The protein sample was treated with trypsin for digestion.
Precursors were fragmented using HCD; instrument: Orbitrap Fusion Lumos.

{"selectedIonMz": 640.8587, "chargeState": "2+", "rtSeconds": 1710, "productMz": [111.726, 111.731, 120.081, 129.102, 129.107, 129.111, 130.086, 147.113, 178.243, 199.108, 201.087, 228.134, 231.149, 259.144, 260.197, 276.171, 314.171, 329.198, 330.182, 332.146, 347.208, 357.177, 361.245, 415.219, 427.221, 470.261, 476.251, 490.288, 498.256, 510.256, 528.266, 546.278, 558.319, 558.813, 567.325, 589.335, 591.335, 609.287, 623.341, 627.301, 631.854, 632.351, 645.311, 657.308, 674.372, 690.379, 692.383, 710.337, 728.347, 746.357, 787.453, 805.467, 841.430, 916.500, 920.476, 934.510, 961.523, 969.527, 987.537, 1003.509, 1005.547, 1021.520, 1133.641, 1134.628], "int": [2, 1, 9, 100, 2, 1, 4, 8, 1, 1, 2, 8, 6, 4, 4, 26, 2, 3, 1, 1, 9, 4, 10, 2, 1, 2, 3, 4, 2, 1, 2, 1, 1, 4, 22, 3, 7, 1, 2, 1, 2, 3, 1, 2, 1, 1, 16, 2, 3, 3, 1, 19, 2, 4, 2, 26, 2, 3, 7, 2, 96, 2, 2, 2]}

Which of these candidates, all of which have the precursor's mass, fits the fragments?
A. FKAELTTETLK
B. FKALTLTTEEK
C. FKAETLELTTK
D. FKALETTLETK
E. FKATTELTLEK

A
Matched b and y fragment ions: 18 for A, 7 for B, 11 for C, 12 for D and 8 for E.

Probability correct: 99%
Assignments: {"147.113": "y1 +K", "260.197": "y2 +L", "361.245": "y3 +T", "490.288": "y4 +E", "591.335": "y5 +T", "692.383": "y6 +T", "805.467": "y7 +L", "934.510": "y8 +E", "1005.547": "y9 +A", "1133.641": "y10 +K", "567.325": "y10^2", "276.171": "b2 +FK", "347.208": "b3 +A", "476.251": "b4 +E", "589.335": "b5 +L", "690.379": "b6 +T", "920.476": "b8 +TE", "1021.520": "b9 +T", "129.102": "y1-H2O", "130.086": "y1-NH3", "674.372": "y6-H2O", "787.453": "y7-H2O", "916.500": "y8-H2O", "987.537": "y9-H2O", "558.319": "y10-H2O^2", "558.813": "y10-NH3^2", "259.144": "b2-NH3", "329.198": "b3-H2O", "330.182": "b3-NH3", "1003.509": "b9-H2O", "631.854": "precursor-H2O^2", "632.351": "precursor-NH3^2", "201.087": "int AE", "314.171": "int AEL", "332.146": "int TTE", "415.219": "int AELT", "120.081": "F immonium"}